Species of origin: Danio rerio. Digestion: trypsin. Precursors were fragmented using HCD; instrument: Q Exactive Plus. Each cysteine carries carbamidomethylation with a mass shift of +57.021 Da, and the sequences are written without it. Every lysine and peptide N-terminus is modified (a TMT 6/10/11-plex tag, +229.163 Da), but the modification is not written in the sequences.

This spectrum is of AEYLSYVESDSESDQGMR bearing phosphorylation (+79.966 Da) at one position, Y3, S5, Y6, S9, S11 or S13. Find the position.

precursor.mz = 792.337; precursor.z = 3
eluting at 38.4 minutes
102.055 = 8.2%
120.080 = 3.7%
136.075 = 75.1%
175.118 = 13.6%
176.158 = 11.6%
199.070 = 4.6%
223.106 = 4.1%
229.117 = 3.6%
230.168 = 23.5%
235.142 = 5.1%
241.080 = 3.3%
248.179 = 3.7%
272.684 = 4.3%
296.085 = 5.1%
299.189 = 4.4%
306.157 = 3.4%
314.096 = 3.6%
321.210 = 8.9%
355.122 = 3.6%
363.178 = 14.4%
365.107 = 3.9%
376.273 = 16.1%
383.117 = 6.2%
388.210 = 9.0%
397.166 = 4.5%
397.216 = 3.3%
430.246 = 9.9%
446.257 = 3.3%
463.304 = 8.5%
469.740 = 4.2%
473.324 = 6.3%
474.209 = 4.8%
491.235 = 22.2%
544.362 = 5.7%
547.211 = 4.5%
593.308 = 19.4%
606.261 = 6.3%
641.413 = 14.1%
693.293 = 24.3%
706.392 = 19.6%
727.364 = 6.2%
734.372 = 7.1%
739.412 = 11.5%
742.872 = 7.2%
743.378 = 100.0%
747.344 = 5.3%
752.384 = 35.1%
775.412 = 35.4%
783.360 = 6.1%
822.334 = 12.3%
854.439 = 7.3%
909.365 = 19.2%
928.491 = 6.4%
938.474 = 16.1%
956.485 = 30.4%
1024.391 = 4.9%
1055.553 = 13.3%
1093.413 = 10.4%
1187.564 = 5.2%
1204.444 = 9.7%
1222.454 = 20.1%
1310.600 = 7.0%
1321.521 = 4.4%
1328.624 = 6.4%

The modification sits at S9, so the peptide is AEYLSYVES[+79.9663]DSESDQGMR. The assignment to S9 agrees with y8 at 909.365 and y9 at 1024.391, while the assignment to S11 does not. S9, not Y6, is consistent with b6 at 956.485 and b7 at 1055.553. S9, not S5, is consistent with b6 at 956.485 and b7 at 1055.553.

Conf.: 0.99
Annotation:
- E immonium, 102.055
- Y immonium, 136.075
- y1, 175.118
- internal-VE, 229.117
- cleaved tag, 230.168
- y2, 306.157
- y3, 363.178
- b2, 430.246
- y4-NH3, 474.209
- y4, 491.235
- y10-H3PO4^2+, 547.211
- b3, 593.308
- y5, 606.261
- y6, 693.293
- b4, 706.392
- b5-H2O, 775.412
- y7, 822.334
- y8, 909.365
- a6, 928.491
- b6-H2O, 938.474
- b6, 956.485
- y9, 1024.391
- b7, 1055.553
- y10-H3PO4, 1093.413
- y11-H3PO4, 1222.454
- y12-H3PO4, 1321.521